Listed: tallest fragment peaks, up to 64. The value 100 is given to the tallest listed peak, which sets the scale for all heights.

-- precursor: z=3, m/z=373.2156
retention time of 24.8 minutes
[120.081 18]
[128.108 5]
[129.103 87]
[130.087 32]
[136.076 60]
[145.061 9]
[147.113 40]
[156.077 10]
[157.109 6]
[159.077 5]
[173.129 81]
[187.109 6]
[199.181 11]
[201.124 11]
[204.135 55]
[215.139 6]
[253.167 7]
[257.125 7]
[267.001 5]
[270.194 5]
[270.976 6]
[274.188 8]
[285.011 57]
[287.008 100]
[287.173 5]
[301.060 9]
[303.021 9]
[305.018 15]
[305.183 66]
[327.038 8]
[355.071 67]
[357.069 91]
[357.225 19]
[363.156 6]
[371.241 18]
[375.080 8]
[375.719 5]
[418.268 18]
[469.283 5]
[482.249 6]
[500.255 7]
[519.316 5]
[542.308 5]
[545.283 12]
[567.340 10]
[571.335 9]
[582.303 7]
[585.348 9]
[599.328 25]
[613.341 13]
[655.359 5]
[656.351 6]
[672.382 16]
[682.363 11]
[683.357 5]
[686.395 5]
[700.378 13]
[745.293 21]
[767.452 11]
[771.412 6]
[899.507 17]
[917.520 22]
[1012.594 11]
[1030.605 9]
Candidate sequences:
  SLRQGGTLTGK	0.99
Chemical formula: C46H84N16O16 | Theoretical neutral mass: 1116.6251 Da | Error: -0.1 ppm | Bond coverage: 9 of 10 | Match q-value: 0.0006
Labelled peaks:
- 147.113: y1 +K
- 204.135: y2 +G
- 305.183: y3 +T
- 418.268: y4 +L
- 519.316: y5 +T
- 917.520: y9
- 1030.605: y10 +L
- 201.124: b2 +SL
- 357.225: b3 +R
- 542.308: b5 +QG
- 599.328: b6 +G
- 700.378: b7 +T
- 129.103: y1-H2O
- 130.087: y1-NH3
- 187.109: y2-NH3
- 287.173: y3-H2O
- 899.507: y9-H2O
- 1012.594: y10-H2O
- 582.303: b6-NH3
- 682.363: b7-H2O
- 173.129: a2
- 571.335: a6
- 672.382: a7

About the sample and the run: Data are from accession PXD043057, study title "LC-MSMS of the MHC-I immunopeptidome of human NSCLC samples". The sample under study is from Homo sapiens. The sample: material: lung tumor tissue; clinical group: non-small cell lung carcinoma; extract: MHC class I immunoprecipitation (W6/32), eluted peptides. No protease digestion was performed before the peptides were measured. Mass spectrometer used: orbitrap.